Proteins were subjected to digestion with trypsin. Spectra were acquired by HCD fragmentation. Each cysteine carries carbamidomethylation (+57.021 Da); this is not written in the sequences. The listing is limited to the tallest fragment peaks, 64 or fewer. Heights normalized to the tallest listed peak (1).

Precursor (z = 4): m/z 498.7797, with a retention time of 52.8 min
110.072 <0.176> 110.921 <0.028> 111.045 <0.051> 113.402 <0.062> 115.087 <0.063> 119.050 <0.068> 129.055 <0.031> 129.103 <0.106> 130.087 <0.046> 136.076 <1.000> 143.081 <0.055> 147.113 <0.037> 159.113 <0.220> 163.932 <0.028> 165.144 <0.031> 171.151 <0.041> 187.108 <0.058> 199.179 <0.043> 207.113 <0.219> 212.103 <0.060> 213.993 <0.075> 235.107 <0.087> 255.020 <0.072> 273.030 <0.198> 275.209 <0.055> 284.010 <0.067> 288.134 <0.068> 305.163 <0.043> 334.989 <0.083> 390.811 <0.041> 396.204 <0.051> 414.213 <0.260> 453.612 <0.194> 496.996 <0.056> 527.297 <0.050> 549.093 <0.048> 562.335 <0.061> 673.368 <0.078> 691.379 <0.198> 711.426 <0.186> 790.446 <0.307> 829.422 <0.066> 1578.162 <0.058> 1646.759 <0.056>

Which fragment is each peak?
147.113: y1
275.209: y2
562.335: y4
691.379: y5
790.446: y6
414.213: b3
527.297: b4
711.426: b6
129.103: y1-H2O
130.087: y1-NH3
673.368: y5-H2O
396.204: b3-H2O
115.087: int AA-CO
143.081: int AA
159.113: int SV-CO
187.108: int SV
207.113: int AY-CO
235.107: int AY
288.134: int TW
110.072: immonium H
136.076: immonium Y

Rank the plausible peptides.
- YIHILAYAASVVETWKK	0.99

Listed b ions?
b3, b4 and b6.

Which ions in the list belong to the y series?
y1, y2, y4, y5 and y6.

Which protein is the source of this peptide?
Negative elongation factor C/D (NELFCD, Q8IXH7), residues 356 to 372.